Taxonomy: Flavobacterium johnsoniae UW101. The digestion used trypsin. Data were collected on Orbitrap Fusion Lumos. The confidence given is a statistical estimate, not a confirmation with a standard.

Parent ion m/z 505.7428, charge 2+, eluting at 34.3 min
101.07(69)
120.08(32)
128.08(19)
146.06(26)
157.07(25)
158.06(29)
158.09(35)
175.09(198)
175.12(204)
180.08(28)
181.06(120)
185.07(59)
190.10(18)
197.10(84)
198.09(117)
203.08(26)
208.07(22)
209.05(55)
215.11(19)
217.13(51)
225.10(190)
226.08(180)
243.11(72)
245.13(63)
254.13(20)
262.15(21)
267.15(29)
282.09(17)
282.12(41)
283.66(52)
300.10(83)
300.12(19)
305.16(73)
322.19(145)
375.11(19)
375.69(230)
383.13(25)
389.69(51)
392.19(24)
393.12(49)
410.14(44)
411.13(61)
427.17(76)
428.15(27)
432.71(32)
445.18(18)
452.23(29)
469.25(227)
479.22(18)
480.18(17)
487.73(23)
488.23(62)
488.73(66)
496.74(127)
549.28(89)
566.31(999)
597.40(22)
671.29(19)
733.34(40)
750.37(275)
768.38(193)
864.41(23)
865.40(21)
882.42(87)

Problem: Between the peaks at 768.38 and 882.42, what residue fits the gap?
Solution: Observed 114.04, residue mass 114.04, matched to asparagine (N).

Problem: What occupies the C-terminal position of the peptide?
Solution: Arginine (R).

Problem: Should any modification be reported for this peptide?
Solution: Yes, modified as follows: oxidation on W3.

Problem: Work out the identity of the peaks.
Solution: y1 175.12, y2 322.19, y3 469.25, y4 566.31, y4++ 283.66, y5 768.38, y6 882.42, b2 243.11, b3 445.18, y1-NH3 158.09, y2-NH3 305.16, y3-NH3 452.23, y4-NH3 549.28, y6-NH3 865.40, b2-H2O 225.10, b2-NH3 226.08, b3-H2O 427.17, b3-NH3 428.15, b5-H2O 671.29, a1 101.07, a2 215.11, p-H2O++ 496.74, int PF-CO 217.13, int PF 245.13, int PFF 392.19, imm F 120.08

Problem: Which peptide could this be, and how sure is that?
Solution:
  QNW(+15.99)PFFR, 0.90

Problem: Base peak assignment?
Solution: The ion y4 accounts for m/z 566.31: the last 4 residues (PFFR), charge 1+.

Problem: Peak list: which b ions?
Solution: b2 and b3.

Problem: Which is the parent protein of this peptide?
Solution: Nitrilase/cyanide hydratase and apolipoprotein N-acyltransferase (Fjoh_3416, A5FEE2), residues 273 to 279.

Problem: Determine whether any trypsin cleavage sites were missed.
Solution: No missed sites.